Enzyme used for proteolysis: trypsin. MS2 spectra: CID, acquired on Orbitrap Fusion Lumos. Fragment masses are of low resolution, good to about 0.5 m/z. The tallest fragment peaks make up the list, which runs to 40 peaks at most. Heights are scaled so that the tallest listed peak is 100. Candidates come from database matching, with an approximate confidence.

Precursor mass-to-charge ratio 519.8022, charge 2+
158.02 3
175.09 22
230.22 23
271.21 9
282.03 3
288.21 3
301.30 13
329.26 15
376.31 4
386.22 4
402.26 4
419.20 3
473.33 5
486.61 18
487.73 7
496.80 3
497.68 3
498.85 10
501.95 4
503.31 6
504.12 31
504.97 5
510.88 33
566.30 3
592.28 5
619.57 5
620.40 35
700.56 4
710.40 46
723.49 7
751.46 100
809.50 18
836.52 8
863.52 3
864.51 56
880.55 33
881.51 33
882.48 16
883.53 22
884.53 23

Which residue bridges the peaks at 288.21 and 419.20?
The spacing comes out at 130.99. That corresponds to methionine (M), residue mass 131.04.

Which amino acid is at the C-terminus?
Arginine, symbol R.

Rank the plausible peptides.
[TMT6plex]-VGSFMIR - 0.99

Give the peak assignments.
175.09 (y1); 288.21 (y2); 419.20 (y3); 566.30 (y4); 710.40 (y6); 329.26 (b1); 386.22 (b2); 473.33 (b3); 620.40 (b4); 751.46 (b5); 864.51 (b6); 271.21 (y2-NH3); 402.26 (y3-NH3); 301.30 (a1); 723.49 (a5); 836.52 (a6); 510.88 (p-H2O^2+)

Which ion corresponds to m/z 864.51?
m/z 864.51 is due to b6, that is, the first 6 residues (VGSFMI), charge 1+.

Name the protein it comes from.
Src-like-adapter (SLA, Q13239), residues 105 to 111.

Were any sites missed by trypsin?
None were missed.